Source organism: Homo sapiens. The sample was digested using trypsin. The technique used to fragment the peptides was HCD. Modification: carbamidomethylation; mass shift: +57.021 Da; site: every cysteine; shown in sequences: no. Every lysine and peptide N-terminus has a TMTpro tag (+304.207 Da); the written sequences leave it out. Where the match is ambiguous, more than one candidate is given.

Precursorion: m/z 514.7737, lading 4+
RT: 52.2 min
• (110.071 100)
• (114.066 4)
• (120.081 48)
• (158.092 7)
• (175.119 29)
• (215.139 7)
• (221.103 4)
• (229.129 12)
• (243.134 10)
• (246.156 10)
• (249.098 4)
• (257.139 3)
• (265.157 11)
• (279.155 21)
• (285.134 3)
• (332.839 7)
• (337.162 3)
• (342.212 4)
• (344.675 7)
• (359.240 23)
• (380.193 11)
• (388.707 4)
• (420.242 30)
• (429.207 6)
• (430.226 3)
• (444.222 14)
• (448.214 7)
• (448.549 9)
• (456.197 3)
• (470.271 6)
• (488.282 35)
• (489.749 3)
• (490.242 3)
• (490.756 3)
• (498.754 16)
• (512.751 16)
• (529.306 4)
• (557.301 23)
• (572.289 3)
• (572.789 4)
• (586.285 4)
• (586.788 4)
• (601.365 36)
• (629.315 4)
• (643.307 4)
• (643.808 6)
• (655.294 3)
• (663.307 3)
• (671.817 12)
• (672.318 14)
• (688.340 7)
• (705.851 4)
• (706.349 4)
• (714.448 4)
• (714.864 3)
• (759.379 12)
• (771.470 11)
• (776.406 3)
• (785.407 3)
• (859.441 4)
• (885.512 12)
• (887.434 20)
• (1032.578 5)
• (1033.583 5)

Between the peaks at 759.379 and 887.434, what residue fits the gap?
gap=128.055; residue=glutamine (Q); residue mass=128.059

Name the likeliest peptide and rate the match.
DHMAQHFNGLLEIAR, 99%

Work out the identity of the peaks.
175.119 = y1, 246.156 = y2, 359.240 = y3, 488.282 = y4, 601.365 = y5, 714.448 = y6, 771.470 = y7, 885.512 = y8, 1032.578 = y9, 420.242 = b1, 557.301 = b2, 279.155 = b2²⁺, 688.340 = b3, 344.675 = b3²⁺, 759.379 = b4, 380.193 = b4²⁺, 887.434 = b5, 444.222 = b5²⁺, 512.751 = b6²⁺, 586.285 = b7²⁺, 643.307 = b8²⁺, 429.207 = b8³⁺, 671.817 = b9²⁺, 448.214 = b9³⁺, 158.092 = y1-NH3, 229.129 = y2-NH3, 342.212 = y3-NH3, 470.271 = y4-H2O, 663.307 = b9-NH3²⁺, 529.306 = a2, 859.441 = a5, 215.139 = internal LE-CO, 243.134 = internal LE, 257.139 = internal HF-CO, 285.134 = internal HF, 337.162 = internal AQH, 456.197 = internal HFNG, 110.071 = Imm-H, 120.081 = Imm-F, 448.549 = b9³⁺ isotope, 586.788 = b7²⁺ isotope, 643.808 = b8²⁺ isotope, 672.318 = b9²⁺ isotope, 1033.583 = y9 isotope

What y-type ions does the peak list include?
y1, y2, y3, y4, y5, y6, y7, y8 and y9.